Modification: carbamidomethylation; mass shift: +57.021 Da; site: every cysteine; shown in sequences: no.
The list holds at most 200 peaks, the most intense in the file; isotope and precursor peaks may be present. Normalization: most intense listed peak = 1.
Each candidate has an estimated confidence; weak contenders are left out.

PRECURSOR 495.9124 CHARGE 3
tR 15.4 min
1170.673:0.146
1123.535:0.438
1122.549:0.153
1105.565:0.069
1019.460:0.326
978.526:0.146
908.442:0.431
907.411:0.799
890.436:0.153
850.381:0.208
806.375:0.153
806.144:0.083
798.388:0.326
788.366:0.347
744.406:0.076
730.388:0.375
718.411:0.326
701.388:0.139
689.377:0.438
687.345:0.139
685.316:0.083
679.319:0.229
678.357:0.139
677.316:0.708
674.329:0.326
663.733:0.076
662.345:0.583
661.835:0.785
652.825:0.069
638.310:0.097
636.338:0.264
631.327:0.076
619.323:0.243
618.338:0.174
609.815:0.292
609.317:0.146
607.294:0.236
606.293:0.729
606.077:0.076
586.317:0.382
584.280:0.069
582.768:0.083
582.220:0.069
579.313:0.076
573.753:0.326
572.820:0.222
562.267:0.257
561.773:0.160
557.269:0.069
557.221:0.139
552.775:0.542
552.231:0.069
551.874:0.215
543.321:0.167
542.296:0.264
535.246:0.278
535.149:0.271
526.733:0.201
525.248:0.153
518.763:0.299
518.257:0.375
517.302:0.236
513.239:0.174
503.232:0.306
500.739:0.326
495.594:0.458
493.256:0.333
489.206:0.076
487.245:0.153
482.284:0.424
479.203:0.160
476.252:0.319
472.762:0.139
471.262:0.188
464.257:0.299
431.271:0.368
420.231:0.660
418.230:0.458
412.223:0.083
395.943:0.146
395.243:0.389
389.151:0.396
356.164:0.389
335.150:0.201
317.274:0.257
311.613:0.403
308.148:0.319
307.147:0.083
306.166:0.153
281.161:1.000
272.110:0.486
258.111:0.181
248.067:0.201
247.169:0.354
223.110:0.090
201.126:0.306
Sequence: YSISKTEAADLCK
Match confidence: almost certain, 99%
Molecular formula: C63H104N16O23S
Calculated mass: 1484.7181 Da
Precursor error: -1.8 ppm
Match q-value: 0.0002
Measured neutral mass: 1484.715 Da
Assignments: y2+ at 307.147 | y3+ at 420.231 | y4+ at 535.246 | y5+ at 606.293 | y6+ at 677.316 | y7+ at 806.375 | y8+ at 907.411 | y9++ at 518.257 | y10+ at 1122.549 | y10++ at 561.773 | y12++ at 661.835 | b5+ at 579.313 | b9++ at 476.252 | y7-H2O+ at 788.366 | y10-H2O++ at 552.775 | y11-H2O++ at 609.317 | y11-NH3++ at 609.815 | y12-H2O++ at 652.825 | b6-H2O+ at 662.345 | b10-NH3++ at 525.248 | a2+ at 223.110 | internal-DLC at 389.151 | y9++ 13C at 518.763 | y5+ 13C at 607.294

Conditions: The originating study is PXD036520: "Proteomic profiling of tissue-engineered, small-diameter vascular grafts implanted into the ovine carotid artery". Organism(s): Ovis aries. The sample was digested using trypsin. Instrument = timsTOF Pro.